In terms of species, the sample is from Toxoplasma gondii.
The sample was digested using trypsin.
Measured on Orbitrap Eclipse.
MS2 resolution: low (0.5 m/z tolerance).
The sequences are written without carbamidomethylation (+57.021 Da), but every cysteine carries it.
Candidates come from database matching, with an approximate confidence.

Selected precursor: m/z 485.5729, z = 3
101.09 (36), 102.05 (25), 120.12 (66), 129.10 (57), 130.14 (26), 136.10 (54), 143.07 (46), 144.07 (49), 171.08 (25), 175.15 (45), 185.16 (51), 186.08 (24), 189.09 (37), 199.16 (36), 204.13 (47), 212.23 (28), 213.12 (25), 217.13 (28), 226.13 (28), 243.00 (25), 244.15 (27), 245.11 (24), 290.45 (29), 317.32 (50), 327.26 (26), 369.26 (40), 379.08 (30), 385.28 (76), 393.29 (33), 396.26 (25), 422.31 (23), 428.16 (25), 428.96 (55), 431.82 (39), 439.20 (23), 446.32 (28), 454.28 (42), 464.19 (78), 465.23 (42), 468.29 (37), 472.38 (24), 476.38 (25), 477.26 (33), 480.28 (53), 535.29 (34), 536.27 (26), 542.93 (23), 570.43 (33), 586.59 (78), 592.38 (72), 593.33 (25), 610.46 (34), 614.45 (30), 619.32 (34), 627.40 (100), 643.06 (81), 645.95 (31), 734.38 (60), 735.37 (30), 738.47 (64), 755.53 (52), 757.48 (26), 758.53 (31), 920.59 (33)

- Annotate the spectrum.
  y1+ +R = 175.15; y3+ +FA = 393.29; y4+ +A = 464.19; y5+ +A = 535.29; y6+ +G = 592.38; b3+ +REV = 385.28; b4+ +S = 472.38; b5+ +F = 619.32; b6+ +D = 734.38; y4-H2O+ = 446.32; b4-H2O+ = 454.28; a1+ = 129.10; immonium F = 120.12; y6+ iso1 = 593.33; b6+ iso1 = 735.37

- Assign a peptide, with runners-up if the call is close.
  REVSFDEGAAFAR, near certain, 99%

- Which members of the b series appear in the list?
  b3, b4, b5 and b6.

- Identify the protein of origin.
  Small GTPase Rab2, putative (TGME49_312050, A0A125YL14), residues 127 to 139.

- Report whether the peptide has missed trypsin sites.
  The count is 1, after R1.